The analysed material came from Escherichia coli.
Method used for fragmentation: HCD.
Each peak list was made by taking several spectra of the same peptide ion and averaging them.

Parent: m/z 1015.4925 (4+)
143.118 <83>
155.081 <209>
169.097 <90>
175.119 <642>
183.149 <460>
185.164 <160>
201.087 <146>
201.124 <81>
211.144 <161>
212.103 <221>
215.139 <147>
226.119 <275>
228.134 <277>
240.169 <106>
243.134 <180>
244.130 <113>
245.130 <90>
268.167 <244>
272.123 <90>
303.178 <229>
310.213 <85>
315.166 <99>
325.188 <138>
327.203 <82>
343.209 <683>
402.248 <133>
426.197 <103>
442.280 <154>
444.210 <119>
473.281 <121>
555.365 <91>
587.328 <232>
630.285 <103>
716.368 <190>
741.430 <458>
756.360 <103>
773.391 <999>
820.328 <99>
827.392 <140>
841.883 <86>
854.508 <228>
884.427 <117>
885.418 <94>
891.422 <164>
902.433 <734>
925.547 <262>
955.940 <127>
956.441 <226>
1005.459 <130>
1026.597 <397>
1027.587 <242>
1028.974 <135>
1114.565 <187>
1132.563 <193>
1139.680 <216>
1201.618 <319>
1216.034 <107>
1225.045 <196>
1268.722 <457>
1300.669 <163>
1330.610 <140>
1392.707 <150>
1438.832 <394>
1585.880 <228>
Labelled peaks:
y1 +R 175.119
y2 +Q 303.178
y3 +V 402.248
y4 +A 473.281
b7 820.328
b9 +GK 1005.459
b18(2+) 1028.974
b22(2+) 1225.045
y8-18 885.418
b22-18(2+) 1216.034
Proposed peptide: GFYAEHDGKPFFDGLVEFM[Oxidation]TSGPIVVSVLEGEN[Deamidated]AVQR 90%
Modified residues: oxidation on M19 and deamidation on N33
Calculated mass: 4057.9408 Da
Explained intensity: 14%
Species: Escherichia coli